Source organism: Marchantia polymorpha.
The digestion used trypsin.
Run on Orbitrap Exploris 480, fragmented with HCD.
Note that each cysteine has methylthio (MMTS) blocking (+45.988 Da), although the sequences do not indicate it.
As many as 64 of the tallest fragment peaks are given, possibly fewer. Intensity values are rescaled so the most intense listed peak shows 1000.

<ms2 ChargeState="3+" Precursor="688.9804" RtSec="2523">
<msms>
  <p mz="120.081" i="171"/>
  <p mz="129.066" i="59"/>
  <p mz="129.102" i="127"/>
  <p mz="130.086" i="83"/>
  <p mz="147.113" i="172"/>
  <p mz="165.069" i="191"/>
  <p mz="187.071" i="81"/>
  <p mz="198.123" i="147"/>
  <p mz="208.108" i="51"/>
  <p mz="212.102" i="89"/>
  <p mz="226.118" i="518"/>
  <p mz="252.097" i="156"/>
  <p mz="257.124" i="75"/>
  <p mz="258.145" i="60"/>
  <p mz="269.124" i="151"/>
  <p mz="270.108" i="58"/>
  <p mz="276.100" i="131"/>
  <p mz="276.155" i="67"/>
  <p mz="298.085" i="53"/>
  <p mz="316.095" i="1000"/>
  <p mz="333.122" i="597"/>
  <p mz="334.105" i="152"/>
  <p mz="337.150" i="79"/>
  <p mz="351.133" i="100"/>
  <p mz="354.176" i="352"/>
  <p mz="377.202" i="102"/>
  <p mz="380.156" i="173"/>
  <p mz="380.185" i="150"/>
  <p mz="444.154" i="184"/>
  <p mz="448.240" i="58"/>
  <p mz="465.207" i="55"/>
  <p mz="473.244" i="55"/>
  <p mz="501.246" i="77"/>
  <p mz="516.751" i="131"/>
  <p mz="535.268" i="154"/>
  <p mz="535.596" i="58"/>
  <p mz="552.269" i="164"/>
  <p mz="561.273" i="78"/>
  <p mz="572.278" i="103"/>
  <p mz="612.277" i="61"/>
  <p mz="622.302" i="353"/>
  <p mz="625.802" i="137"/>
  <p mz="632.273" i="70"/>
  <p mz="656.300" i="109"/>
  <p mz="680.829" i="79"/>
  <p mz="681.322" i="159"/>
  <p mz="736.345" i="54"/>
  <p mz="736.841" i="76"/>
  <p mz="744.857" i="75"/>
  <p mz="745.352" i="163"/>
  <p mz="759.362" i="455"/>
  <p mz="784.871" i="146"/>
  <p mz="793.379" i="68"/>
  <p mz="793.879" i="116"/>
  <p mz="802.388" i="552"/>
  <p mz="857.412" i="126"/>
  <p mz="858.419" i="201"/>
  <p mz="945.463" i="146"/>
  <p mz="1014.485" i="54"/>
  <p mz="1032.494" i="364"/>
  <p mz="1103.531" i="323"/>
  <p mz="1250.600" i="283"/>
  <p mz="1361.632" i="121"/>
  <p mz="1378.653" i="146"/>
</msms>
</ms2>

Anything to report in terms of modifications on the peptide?
Yes, this peptide has oxidation on M3.

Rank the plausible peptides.
1) EGM[Oxidation]QPQQFASSVHSSATEK [secure, 99%]

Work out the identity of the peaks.
y1 at 147.113 | y2 at 276.155 | y3 at 377.202 | y4 at 448.240 | y5 at 535.268 | y6 at 622.302 | y7 at 759.362 | y7²⁺ at 380.185 | y9 at 945.463 | y10 at 1032.494 | y10²⁺ at 516.751 | y11 at 1103.531 | y11²⁺ at 552.269 | y12 at 1250.600 | y12²⁺ at 625.802 | y13 at 1378.653 | y15²⁺ at 802.388 | b2 at 187.071 | b3 at 334.105 | y1-H2O at 129.102 | y1-NH3 at 130.086 | y2-H2O at 258.145 | y10-H2O at 1014.485 | y13-NH3 at 1361.632 | y13-H2O²⁺ at 680.829 | y13-NH3²⁺ at 681.322 | y14-H2O²⁺ at 744.857 | y14-NH3²⁺ at 745.352 | y15-H2O²⁺ at 793.379 | y15-NH3²⁺ at 793.879 | y16-H2O²⁺ at 857.412 | b3-CH4SO at 270.108 | b3-H2O at 316.095 | b4-H2O at 444.154 | int(QP-CO) at 198.123 | int(QP) at 226.118 | int(QQ) at 257.124 | int(M[Oxidation]Q) at 276.100 | int(GM[Oxidation]Q) at 333.122 | int(QPQ) at 354.176 | int(PQQF) at 501.246 | int(PQQFA) at 572.278 | F immonium at 120.081

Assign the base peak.
m/z 316.095 is identified as b3-H2O, representing the first 3 residues (EGM), charge 1+ after loss of water.